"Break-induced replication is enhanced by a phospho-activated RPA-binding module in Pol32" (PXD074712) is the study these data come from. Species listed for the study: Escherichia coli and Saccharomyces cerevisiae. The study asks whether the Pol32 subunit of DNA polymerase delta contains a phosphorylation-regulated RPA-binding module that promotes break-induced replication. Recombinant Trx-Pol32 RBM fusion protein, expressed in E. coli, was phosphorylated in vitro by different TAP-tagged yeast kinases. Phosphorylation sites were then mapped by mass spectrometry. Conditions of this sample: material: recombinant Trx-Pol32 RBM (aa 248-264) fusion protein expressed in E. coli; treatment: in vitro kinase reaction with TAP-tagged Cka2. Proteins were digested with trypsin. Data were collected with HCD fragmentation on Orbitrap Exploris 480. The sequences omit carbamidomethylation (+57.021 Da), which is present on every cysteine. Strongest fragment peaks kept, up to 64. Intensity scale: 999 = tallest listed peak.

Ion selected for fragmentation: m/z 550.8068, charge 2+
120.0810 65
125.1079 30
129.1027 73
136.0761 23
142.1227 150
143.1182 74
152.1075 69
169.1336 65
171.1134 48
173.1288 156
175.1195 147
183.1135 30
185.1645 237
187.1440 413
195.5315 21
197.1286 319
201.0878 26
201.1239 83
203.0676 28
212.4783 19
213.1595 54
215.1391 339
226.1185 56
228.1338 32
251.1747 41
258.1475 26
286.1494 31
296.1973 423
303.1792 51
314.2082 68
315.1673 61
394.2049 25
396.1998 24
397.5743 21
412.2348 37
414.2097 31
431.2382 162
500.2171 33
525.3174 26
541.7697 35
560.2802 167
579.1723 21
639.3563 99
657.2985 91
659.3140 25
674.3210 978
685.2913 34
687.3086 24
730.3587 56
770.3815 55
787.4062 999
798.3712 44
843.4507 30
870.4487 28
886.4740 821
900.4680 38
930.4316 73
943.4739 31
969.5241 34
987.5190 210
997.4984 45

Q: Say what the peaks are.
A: 175.1195 y(1) +R; 303.1792 y(2) +Q; 431.2382 y(3) +Q; 560.2802 y(4) +E; 674.3210 y(5) +N; 787.4062 y(6) +I; 394.2049 y(6)++; 886.4740 y(7) +V; 987.5190 y(8) +T; 215.1391 b(2) +LT; 314.2082 b(3) +V; 286.1494 y(2)-NH3; 414.2097 y(3)-NH3; 657.2985 y(5)-NH3; 770.3815 y(6)-NH3; 969.5241 y(8)-H2O; 197.1286 b(2)-H2O; 296.1973 b(3)-H2O; 187.1440 a(2); 173.1288 int TV-CO; 183.1135 int TV-H2O; 185.1645 int VI-CO; 201.1239 int TV; 213.1595 int VI; 228.1338 int IN

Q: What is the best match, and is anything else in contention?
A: LTVINEQQR [confident]